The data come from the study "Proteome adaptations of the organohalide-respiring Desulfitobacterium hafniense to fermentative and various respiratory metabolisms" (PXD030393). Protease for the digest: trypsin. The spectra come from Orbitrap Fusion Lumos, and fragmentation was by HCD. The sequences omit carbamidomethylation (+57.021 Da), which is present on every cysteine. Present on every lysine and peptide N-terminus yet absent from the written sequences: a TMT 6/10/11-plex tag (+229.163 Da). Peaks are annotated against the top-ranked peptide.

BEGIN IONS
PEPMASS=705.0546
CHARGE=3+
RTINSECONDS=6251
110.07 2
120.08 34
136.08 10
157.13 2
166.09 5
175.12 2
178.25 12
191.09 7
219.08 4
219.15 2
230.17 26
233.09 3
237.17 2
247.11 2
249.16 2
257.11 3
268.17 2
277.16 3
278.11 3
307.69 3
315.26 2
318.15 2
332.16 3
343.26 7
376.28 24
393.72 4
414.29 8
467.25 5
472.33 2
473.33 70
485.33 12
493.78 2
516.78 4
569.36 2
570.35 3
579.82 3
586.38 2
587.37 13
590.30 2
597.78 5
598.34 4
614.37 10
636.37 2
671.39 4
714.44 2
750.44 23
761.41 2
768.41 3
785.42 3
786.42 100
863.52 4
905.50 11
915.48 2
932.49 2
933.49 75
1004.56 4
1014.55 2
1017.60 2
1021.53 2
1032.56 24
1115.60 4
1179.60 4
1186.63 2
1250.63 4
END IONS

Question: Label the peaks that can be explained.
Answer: 376.28 is y1 +K, 473.33 is y2 +P, 237.17 is y2++, 587.37 is y3 +N, 750.44 is y4 +Y, 863.52 is y5 +I, 343.26 is b1 +L, 414.29 is b2 +A, 485.33 is b3 +A, 614.37 is b4 +E, 671.39 is b5 +G, 786.42 is b6 +D, 933.49 is b7 +F, 1032.56 is b8 +V, 1179.60 is b9 +M(ox), 1250.63 is b10 +A, 569.36 is y3-H2O, 570.35 is y3-NH3, 1017.60 is y7-CH4SO, 768.41 is b6-H2O, 915.48 is b7-H2O, 1014.55 is b8-H2O, 1115.60 is b9-CH4SO, 1186.63 is b10-CH4SO, 315.26 is a1, 586.38 is a4, 905.50 is a7, 1004.56 is a8, 191.09 is int. M(ox)A-CO, 219.08 is int. M(ox)A, 247.11 is int. VM(ox), 278.11 is int. YN, 318.15 is int. VM(ox)A, 332.16 is int. M(ox)AI, 120.08 is immonium F, 136.08 is immonium Y, 230.17 is whole tag

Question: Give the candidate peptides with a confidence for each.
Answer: LAAEGDFVM(ox)AIYNPK (0.99)

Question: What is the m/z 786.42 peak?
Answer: The peak at m/z 786.42 is b6: the first 6 residues (LAAEGD), charge 1+.

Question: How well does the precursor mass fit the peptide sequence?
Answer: From the calculated m/z, 705.0516, an error of +4.2 ppm follows.

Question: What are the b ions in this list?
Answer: b1, b2, b3, b4, b5, b6, b7, b8, b9 and b10.